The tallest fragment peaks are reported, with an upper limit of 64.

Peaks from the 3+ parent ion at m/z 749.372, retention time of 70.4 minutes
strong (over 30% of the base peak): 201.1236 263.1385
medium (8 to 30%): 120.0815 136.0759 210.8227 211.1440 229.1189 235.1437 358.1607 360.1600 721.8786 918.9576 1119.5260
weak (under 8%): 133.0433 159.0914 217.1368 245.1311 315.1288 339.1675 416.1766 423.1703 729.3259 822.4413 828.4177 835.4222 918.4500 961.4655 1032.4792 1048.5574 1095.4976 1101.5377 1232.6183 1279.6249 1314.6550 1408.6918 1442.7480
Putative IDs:
* VYFPPDAN[Deamidated]TLLWVGDHC[Carbamidomethyl]LK	55%
Observed mass: 2245.094 Da
Peak identities: immonium F at 120.08 | immonium C(cam) at 133.04 | immonium Y at 136.08 | immonium W at 159.09 | a2 at 235.14 | b2-H2O at 245.13 | b2 at 263.14 | y6 at 729.33 | y7 at 828.42 | y16++ at 918.96 | b10-H2O at 1101.54 | b10 at 1119.53 | b11 at 1232.62

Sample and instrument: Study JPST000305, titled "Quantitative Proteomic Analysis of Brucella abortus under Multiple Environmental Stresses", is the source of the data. Sample source (organism): Brucella abortus. Cells were washed, sonicated in lysis buffer, then proteins were reduced, alkylated and trypsin-digested in solution. Nano-LC C18, 195 min gradient, Q Exactive HF, data-dependent top-15 HCD, label-free quantification with Proteome Discoverer/SEQUEST. Recorded for this sample: strain: 104-M; material: cells. Cleaved with trypsin.